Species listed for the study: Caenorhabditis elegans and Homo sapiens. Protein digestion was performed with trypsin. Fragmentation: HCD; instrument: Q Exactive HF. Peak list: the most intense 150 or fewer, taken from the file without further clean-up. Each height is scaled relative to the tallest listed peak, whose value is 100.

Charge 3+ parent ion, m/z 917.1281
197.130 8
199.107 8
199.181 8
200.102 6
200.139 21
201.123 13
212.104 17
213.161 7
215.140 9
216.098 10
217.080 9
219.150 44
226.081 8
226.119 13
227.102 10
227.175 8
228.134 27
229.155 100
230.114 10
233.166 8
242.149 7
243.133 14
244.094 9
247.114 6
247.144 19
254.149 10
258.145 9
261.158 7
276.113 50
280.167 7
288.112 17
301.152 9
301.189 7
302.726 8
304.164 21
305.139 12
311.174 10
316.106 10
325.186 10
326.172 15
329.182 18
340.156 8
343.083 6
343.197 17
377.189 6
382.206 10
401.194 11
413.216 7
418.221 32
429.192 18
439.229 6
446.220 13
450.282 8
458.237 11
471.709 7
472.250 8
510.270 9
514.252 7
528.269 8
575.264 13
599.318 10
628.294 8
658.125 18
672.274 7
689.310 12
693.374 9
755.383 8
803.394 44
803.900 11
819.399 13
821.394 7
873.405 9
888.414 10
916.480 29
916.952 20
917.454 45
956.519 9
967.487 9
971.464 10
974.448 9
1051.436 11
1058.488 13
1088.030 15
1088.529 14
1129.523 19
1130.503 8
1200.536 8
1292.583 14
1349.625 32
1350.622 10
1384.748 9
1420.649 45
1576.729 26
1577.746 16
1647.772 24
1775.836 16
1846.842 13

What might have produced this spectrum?
FVGATVGAVTAGAAGVAGYASYDNEFRK
Assignment confidence: 0.99

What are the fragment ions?
450.282: y3, 693.374: y5, 971.464: y7, 1058.488: y8, 1129.523: y9, 1292.583: y10, 1349.625: y11, 1420.649: y12, 1576.729: y14, 1647.772: y15, 1775.836: y17, 888.414: y17 2+, 1846.842: y18, 974.448: y19 2+, 1088.030: y22 2+, 247.144: b2, 304.164: b3, 458.237: b5-H2O, 956.519: b11-H2O, 219.150: a2, 200.102: internal AGA, 212.104: internal GAT-H2O, 228.134: internal VGA, 230.114: internal GAT, 258.145: internal TVG, 301.152: internal TAGA, 329.182: internal VGAT, 343.197: internal AVTA, 1088.529: y22 2+ iso1, 1350.622: y11 iso1

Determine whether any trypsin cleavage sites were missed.
No cut occurred after R27, so the count is 1.

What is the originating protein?
MICOS complex subunit MIC60-2 (immt-2, Q9XXN2, Caenorhabditis elegans), residues 26 to 53.

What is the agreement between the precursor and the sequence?
Theoretical m/z 917.1242; mass error +4.3 ppm.

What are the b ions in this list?
b2 and b3.